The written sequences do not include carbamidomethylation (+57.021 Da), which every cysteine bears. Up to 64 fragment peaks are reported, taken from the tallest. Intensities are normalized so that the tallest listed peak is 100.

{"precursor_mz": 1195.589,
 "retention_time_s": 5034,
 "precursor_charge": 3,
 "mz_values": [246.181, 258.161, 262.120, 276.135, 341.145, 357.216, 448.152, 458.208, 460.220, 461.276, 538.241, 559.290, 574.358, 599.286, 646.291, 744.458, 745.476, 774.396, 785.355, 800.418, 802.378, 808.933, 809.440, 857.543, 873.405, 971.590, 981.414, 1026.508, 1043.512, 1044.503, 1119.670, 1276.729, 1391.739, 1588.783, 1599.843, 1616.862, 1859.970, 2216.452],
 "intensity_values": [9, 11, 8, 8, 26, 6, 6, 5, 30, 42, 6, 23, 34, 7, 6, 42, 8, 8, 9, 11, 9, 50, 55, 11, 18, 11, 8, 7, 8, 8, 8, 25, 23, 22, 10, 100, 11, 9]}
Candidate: WVTFCSAEWPTFNVGWPQDGTFNLGIISQVK
Match confidence: 0.90
PTMs: only the fixed ones
Matched intensity: 79%
Neutral mass: 3583.745 Da
Explained peaks:
y2	246.18
a2	258.16
int. FN	262.12
int. PQD	341.15
y3-17	357.22
int. CSAE	448.15
int. PTFN	460.22
y4	461.28
int. PTFNV	559.29
y5	574.36
y7	744.46
y15-17(2+)	800.42
y15(2+)	808.93
y15(2+) M+1	809.44
y8	857.54
y9	971.59
b8	981.41
y12	1276.73
y13	1391.74
y15-17	1599.84
y15	1616.86
y17	1859.97

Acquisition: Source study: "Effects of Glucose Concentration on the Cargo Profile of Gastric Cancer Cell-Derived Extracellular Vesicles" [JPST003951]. The sample originates from Mus musculus. Experimental condition: strain: GAN-KP gastric cancer cells; material: extracellular vesicles from conditioned medium. Digestion of the proteins employed trypsin. What were the spectra measured on? Q Exactive.